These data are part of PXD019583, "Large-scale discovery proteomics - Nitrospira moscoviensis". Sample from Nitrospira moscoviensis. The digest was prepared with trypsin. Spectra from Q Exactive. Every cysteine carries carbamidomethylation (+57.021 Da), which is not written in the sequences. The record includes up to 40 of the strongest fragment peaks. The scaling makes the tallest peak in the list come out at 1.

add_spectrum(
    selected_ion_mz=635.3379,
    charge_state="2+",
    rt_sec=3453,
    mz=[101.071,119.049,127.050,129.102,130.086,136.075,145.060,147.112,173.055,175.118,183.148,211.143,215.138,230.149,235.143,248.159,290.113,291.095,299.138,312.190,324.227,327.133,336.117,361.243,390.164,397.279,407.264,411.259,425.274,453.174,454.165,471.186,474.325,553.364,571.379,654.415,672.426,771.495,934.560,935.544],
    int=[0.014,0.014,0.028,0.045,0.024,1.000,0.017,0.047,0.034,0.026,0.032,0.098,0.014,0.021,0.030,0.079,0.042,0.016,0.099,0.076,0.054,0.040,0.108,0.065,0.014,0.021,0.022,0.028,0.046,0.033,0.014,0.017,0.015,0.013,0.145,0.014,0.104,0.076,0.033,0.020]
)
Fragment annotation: 147.112 y1 +K, 248.159 y2 +T, 361.243 y3 +I, 474.325 y4 +L, 571.379 y5 +P, 672.426 y6 +T, 771.495 y7 +V, 934.560 y8 +Y, 173.055 b2 +GD, 336.117 b3 +Y, 129.102 y1-H2O, 130.086 y1-NH3, 230.149 y2-H2O, 553.364 y5-H2O, 654.415 y6-H2O, 145.060 a2, 183.148 int(PL-CO), 211.143 int(PL), 215.138 int(IT), 299.138 int(YY-CO), 312.190 int(TPL), 324.227 int(PLI), 327.133 int(YY), 411.259 int(VTPL), 425.274 int(TPLI), 136.075 Y immonium
Shortlist:
#1 GDYYVTPLITK: very strong, 99%
Molecular formula: C60H92N12O18 | Calculated monoisotopic mass: 1268.6653 Da | Bonds covered: 9 of 10 | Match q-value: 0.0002 | From protein: Response regulator, LuxR family (NITMOv2_4038, A0A0K2GIJ7) | Protein positions: 121-131 | Observed mass: 1268.661 Da | Residues whose order the peaks leave open: G1-D2